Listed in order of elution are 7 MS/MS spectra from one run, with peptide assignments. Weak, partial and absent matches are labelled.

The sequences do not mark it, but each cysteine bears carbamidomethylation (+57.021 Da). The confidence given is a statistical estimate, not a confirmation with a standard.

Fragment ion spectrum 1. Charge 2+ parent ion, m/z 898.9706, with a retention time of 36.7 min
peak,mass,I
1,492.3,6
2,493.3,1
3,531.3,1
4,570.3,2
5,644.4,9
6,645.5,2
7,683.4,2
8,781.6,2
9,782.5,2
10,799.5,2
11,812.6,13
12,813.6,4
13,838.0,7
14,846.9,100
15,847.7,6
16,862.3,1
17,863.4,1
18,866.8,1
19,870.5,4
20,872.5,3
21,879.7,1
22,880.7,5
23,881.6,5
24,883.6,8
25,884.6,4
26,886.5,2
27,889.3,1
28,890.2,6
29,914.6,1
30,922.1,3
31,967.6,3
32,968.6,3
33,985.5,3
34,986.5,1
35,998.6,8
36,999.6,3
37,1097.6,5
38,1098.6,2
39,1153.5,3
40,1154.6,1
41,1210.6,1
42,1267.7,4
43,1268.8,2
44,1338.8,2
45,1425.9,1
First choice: no reliable match
Neutral mass: 1795.927 Da

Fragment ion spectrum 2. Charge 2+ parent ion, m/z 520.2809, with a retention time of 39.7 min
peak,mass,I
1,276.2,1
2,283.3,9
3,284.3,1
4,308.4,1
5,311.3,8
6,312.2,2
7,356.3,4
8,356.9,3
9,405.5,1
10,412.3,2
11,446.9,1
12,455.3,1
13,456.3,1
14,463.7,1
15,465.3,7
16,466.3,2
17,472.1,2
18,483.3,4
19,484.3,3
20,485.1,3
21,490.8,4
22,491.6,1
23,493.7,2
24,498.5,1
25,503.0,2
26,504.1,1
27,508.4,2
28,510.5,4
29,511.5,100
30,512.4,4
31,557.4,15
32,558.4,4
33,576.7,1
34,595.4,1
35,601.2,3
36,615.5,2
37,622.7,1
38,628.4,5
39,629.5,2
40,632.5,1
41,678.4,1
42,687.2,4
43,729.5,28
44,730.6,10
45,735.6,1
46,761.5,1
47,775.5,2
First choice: FYTAPTAIR - 60%
Neutral mass: 1038.547 Da
Fragment annotation: a(2) (283.3), b(2) (311.3), y(7)-H2O++ (356.3), b(3) (412.3), b(4)-H2O (465.3), b(4)-H2O M+1 (466.3), b(4) (483.3), prec-H2O++ (511.5), y(5) (557.4), y(5) M+1 (558.4), y(6) (628.4), y(6) M+1 (629.5), y(7) (729.5), y(7) M+1 (730.6)

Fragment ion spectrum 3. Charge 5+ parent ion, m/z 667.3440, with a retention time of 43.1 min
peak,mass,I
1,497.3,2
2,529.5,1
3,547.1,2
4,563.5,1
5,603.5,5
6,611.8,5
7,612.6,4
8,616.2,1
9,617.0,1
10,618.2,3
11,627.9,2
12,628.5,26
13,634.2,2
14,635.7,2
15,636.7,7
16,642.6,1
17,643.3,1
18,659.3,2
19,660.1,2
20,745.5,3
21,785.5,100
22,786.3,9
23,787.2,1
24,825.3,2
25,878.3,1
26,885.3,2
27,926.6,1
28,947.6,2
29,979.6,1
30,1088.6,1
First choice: HVPIWNVFVIGLMGLSTCYM(ox)ATLLCRHK - 45% / HVPIWNVFVIGLM(ox)GLSTCYMATLLCRHK - 15%
The fragments leave the site open.
Neutral mass: 3331.684 Da
Fragment annotation (first sequence): b(10)++ (603.5), y(12)++ (785.5)

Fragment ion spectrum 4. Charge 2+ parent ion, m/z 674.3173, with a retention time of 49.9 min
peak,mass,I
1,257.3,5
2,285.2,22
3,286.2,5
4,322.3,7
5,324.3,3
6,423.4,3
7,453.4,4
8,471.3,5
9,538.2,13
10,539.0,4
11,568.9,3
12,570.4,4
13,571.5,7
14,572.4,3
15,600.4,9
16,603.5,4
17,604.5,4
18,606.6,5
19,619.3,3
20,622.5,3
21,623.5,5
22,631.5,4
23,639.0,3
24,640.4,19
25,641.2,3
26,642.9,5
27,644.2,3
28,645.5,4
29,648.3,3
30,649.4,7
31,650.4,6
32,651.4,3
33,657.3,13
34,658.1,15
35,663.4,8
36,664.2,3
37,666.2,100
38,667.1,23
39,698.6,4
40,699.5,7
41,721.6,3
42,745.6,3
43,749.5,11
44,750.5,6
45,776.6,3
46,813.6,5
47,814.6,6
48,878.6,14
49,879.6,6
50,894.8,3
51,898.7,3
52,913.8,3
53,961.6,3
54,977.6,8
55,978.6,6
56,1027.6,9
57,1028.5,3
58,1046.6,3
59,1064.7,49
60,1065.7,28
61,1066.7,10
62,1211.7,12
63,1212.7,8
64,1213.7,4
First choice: not identified
Neutral mass: 1346.620 Da

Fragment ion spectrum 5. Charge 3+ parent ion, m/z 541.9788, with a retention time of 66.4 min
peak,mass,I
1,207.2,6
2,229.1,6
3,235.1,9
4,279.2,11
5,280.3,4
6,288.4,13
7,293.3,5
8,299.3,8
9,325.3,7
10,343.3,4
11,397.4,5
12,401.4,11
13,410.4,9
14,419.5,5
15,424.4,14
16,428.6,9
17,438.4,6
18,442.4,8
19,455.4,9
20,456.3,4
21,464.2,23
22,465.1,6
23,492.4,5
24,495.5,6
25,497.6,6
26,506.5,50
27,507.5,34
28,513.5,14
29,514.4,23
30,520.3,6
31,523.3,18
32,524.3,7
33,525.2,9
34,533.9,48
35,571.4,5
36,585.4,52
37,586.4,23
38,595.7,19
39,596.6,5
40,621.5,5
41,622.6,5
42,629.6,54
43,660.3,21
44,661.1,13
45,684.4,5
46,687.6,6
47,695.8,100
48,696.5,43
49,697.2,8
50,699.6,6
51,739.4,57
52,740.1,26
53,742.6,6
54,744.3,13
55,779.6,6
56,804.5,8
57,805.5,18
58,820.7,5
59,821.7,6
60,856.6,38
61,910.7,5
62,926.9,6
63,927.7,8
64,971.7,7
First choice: FSAELIQHIPLSLR - 55%
Neutral mass: 1622.915 Da
Fragment annotation: a(2) (207.2), b(2) (235.1), y(7)+++ (279.2), y(2) (288.4), y(5)++ (293.3), y(12)+++ or b(8)++ (464.2), y(5) (585.4), y(5) M+1 (586.4), y(10)++ (595.7), y(12)++ (695.8), y(13)++ (739.4)

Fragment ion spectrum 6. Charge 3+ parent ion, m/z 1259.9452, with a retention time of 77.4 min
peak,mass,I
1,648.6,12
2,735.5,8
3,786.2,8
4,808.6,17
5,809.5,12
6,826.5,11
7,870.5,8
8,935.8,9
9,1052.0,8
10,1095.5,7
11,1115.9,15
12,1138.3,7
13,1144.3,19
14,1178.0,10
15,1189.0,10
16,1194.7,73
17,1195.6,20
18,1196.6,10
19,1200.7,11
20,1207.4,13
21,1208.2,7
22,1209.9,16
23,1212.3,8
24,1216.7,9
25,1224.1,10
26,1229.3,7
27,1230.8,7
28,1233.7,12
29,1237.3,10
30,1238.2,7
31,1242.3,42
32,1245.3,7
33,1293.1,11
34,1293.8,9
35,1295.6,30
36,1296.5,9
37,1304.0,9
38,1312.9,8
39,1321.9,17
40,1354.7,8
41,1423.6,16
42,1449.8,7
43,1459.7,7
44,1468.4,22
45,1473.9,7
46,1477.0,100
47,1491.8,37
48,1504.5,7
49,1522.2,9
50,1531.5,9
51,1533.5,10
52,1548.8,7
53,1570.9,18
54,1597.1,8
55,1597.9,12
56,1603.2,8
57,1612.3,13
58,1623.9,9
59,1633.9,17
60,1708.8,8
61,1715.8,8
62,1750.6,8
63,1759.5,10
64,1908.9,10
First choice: GQYYGGSLPNVNQIGSSSVDLAFQTPFQSSGLDTSR - 90%
Molecular formula: C164H249N45O58; Monoisotopic mass: 3776.7918 Da; Mass error: +5.8 ppm; Intensity explained: 63%; Neutral mass: 3776.814 Da
Fragment annotation: y(6) or y(12)++ (648.6), y(7) (735.5), y(14)++ (786.2), b(8) (826.5), y(17)++ (935.8), b(22)-H2O++ (1095.5), y(21)++ (1115.9), y(22)++ (1144.3), b(23)++ (1178.0), y(11) (1194.7), y(11) M+1 (1195.6), y(23)++ (1200.7), b(24)++ (1242.3), b(25)++ (1293.1), y(12) (1295.6), y(12) M+1 (1296.5), y(25)-H2O++ (1312.9), y(25)++ (1321.9), y(13) (1423.6), b(14)-H2O (1473.9), y(28)++ (1477.0), b(14) (1491.8), b(29)++ (1522.2), y(29)++ (1533.5), b(15) (1548.8), y(14) (1570.9), y(15)-H2O (1623.9), y(32)++ (1633.9), y(33)++ (1715.8), b(19) (1908.9)

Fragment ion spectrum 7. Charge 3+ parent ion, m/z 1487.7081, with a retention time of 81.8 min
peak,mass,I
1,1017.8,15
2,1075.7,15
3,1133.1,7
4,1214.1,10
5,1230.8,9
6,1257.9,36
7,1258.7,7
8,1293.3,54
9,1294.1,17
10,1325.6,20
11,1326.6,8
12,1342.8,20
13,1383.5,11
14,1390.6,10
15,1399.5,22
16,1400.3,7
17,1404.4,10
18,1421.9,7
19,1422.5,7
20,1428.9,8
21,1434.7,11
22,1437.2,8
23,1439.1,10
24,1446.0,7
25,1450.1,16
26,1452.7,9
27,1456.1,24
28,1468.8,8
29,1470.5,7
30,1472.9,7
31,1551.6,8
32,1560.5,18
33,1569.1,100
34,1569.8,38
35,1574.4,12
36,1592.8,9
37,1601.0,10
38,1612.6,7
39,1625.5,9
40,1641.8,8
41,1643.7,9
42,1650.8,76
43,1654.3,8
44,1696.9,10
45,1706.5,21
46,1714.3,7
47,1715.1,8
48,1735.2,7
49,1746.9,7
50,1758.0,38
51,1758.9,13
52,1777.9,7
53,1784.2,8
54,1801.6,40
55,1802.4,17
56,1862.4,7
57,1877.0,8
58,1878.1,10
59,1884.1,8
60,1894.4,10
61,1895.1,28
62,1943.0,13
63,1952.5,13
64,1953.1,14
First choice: VVSCLDWSSQYPELLVASYNNNEEAPHEPDGVALVWNMK - 90%
Molecular formula: C198H294N50O64S2; Monoisotopic mass: 4460.0729 Da; Mass error: +6.6 ppm; Intensity explained: 45%; Neutral mass: 4460.102 Da
Fragment annotation: y(19)++ (1075.7), y(21)++ or b(21)++ (1214.1), y(22)++ (1257.9), y(23)++ (1293.3), b(11) (1325.6), b(11) M+1 (1326.6), y(24)++ (1342.8), y(25)++ or b(24)++ (1399.5), y(37)+++ (1421.9), b(12) (1422.5), y(26)++ (1456.1), b(13) (1551.6), y(28)++ (1569.1), y(14) (1592.8), y(31)++ (1758.0), b(15) (1777.9), y(32)++ (1801.6), b(16) (1877.0), b(16) M+1 (1878.1), y(33)++ (1894.4)

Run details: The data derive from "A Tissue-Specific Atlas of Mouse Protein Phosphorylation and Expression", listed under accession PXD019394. The specimen is from Mus musculus. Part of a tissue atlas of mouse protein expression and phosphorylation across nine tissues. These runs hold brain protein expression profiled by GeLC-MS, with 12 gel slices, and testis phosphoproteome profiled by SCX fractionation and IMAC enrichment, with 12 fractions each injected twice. Experimental condition: run type: fraction series; material: brain; extract: whole proteome, in-gel tryptic digest; fraction: 6. Proteins were subjected to digestion with trypsin. Fragment spectra were generated by CID and measured on LTQ Orbitrap. The fragment scans are low resolution (about ±0.5 m/z).